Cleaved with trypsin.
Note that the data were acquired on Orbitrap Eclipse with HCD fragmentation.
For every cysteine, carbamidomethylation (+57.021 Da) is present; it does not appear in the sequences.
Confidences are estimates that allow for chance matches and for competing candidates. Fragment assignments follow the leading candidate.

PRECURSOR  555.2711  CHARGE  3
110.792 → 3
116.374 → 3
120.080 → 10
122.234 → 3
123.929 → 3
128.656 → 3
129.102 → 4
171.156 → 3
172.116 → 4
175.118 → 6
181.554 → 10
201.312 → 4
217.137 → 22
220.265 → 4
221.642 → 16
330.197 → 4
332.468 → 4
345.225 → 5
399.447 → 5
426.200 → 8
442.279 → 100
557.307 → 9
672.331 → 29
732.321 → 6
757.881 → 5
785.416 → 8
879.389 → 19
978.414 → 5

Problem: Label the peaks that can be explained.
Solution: 442.279 is y4, 672.331 is y6, 217.137 is a2, 879.389 is b7, 221.642 is y4++, 120.080 is imm F, 557.307 is y5, 785.416 is y7, 732.321 is b6, 175.118 is y1, 345.225 is y3, 757.881 is y13-H2O++

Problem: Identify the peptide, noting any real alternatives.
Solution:
1) MLEKDDFLDDPGLR (99%)

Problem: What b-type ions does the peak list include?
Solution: b6 and b7.